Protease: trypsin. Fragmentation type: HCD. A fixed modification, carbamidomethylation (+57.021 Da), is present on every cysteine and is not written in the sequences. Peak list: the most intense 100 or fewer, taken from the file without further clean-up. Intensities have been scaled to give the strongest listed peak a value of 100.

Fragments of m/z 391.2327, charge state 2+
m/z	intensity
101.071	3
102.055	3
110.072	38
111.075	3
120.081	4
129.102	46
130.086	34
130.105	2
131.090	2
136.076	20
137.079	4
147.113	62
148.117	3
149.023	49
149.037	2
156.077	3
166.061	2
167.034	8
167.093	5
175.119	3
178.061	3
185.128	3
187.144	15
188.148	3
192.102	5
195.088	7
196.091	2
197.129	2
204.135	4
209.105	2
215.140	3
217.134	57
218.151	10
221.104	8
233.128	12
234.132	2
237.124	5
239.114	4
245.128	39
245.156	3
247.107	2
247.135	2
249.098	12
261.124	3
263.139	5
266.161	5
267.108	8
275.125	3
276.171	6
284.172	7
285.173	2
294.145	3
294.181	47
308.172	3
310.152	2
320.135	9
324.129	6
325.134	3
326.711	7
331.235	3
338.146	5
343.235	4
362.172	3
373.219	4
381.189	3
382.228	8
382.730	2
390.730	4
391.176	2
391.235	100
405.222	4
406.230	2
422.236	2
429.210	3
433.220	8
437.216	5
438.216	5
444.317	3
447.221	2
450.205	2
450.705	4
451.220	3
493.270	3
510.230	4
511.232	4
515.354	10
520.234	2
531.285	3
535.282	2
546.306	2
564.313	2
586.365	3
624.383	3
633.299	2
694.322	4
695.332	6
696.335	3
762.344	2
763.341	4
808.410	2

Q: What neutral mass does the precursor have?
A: Using (m/z − 1.00728) × 2, the mass is 780.451 Da.

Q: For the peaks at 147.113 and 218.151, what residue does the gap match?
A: Taking the difference yields 71.038, in agreement with alanine (A), residue mass 71.037.

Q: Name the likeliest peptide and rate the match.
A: EHALLAK [high]

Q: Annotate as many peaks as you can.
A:
m/z 102.055: a1
m/z 110.072: Imm-H
m/z 111.075: Imm-H isotope
m/z 129.102: y1-H2O
m/z 130.086: y1-NH3
m/z 130.105: y1-H2O isotope
m/z 131.090: y1-NH3 isotope
m/z 147.113: y1
m/z 148.117: y1 isotope
m/z 218.151: y2
m/z 239.114: a2
m/z 249.098: b2-H2O
m/z 267.108: b2
m/z 310.152: a3
m/z 320.135: b3-H2O
m/z 326.711: y6++
m/z 331.235: y3
m/z 338.146: b3
m/z 382.228: precursor-H2O++
m/z 382.730: precursor-H2O++ isotope
m/z 391.235: precursor++
m/z 433.220: b4-H2O
m/z 444.317: y4
m/z 515.354: y5
m/z 546.306: b5-H2O
m/z 564.313: b5

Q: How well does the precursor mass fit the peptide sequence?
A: The m/z should be 391.2320 in theory, so the error is +1.9 ppm.